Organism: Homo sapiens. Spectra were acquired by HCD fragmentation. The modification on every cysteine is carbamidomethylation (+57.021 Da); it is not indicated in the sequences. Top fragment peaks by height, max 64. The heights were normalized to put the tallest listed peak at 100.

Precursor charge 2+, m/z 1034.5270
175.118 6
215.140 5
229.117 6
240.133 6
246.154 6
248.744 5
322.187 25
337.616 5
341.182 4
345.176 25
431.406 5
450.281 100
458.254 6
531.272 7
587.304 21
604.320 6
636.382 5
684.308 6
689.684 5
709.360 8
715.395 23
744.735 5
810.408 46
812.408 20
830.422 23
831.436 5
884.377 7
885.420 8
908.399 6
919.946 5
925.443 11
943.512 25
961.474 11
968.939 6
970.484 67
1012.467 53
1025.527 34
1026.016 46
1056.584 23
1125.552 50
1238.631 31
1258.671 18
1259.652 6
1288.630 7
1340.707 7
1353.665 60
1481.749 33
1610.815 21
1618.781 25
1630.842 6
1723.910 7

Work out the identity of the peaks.
y3	450.28
y6	709.36
y7	810.41
y8	925.44
y9	1012.47
y10	1125.55
y11	1238.63
y12	1353.67
y13	1481.75
y14	1610.82
y15	1723.91
y16++	919.95
y17++	970.48
b3	345.18
b4	458.25
b5	587.30
b6	715.40
b7	830.42
b8	943.51
b9	1056.58
b11	1258.67
b15	1618.78
b17++	961.47
y5-H2O	604.32
y8-NH3	908.40
b7-H2O	812.41
precursor-H2O++	1025.53
precursor-NH3++	1026.02
int DL	229.12

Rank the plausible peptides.
KTDLEKDIISDTSGDFRK
Certainty: firm, 99%
Not ruled out: none found

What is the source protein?
Annexin A2 (ANXA2, P07355), residues 152 to 169; it is shared, with other genes numbering 1.

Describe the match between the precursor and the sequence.
The calculated m/z equals 1034.5315; accordingly, the error equals -4.3 ppm.

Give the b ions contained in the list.
b3, b4, b5, b6, b7, b8, b9, b11, b15 and b17.